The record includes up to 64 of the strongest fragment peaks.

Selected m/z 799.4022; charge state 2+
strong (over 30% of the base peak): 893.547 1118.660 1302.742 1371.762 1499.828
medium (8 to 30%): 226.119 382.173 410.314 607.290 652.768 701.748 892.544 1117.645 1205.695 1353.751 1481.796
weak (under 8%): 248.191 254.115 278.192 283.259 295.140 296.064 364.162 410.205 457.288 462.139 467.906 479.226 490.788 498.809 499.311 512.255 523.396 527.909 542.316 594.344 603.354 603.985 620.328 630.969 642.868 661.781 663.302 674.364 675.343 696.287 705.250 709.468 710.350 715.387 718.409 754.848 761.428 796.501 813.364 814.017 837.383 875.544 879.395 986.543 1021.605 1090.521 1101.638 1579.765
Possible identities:
1. AGS[Phospho]PSPQPSGELPR[Label:13C(6)]K[Label:2H(4)], 0.98
Modifications: phosphorylation on S3, a heavy SILAC label on R14 and a SILAC label on K15
Formula: C58[13C]6H103[2H]4N20O25P
Mass error: -0.5 ppm
Share of listed intensity explained: 62%
Bond coverage: 9 of 14
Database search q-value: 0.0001
From protein: Rho GTPase-activating protein 45 (ARHGAP45, Q92619)
Location: 21-35
Taxon: Homo sapiens
Neutral mass: 1596.790 Da
Peaks accounted for:
226.119	PQ internal
295.140	b4-98
296.064	b3
382.173	b5-98
410.205	PSPQ internal
410.314	y3
462.139	b5-18
479.226	b6-98
523.396	y4
594.344	y11-18(2+)
603.354	y11(2+)
607.290	b7-98
642.868	y12-18(2+)
675.343	b14-98(2+)
709.468	y6
796.501	y7
875.544	y8-18
893.547	y8
1021.605	y9
1090.521	b12-98
1101.638	y10-17
1118.660	y10
1205.695	y11
1302.742	y12
1371.762	y13-98

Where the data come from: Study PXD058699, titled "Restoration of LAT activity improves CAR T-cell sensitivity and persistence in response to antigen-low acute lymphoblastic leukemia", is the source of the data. The origin of the sample is Homo sapiens. Proteins were proteolysed with trypsin. Recorded on Q Exactive HF-X. Multiply charged fragments may be listed at their singly charged m/z, since the data were charge-deconvoluted.